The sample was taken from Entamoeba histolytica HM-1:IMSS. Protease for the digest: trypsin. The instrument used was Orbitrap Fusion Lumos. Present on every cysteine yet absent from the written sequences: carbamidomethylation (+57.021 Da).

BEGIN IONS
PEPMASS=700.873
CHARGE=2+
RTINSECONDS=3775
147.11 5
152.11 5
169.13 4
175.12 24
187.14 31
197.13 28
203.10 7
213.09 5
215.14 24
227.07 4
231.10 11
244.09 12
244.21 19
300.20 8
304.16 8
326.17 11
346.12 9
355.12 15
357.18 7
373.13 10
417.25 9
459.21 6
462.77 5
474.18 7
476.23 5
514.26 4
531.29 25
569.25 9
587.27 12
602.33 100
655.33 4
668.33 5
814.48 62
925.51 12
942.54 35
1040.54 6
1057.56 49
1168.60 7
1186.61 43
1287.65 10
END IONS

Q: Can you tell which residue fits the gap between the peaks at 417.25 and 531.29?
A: Difference 114.04, in line with asparagine (N) (residue mass 114.04).

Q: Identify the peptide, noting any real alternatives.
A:
- LTEDQLVANIER, 0.99

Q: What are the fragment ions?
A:
y1	175.12
a2	187.14
b2-H2O	197.13
int. TE-CO	203.10
int. TE-H2O	213.09
b2	215.14
int. TE	231.10
int. DQ	244.09
y2	304.16
b3-H2O	326.17
int. TED	346.12
int. EDQ-H2O	355.12
int. DQL	357.18
int. EDQ	373.13
y3	417.25
b4	459.21
y8-H2O^2	462.77
int. TEDQ	474.18
y4-NH3	514.26
y4	531.29
b5-H2O	569.25
b5	587.27
y5	602.33
y7	814.48
y8-NH3	925.51
y8	942.54
y9-NH3	1040.54
y9	1057.56
y10-H2O	1168.60
y10	1186.61
y11	1287.65

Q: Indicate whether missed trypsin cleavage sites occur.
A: It has none.

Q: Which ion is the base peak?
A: mz=602.33; ion=y5; description=the last 5 residues (ANIER), charge 1+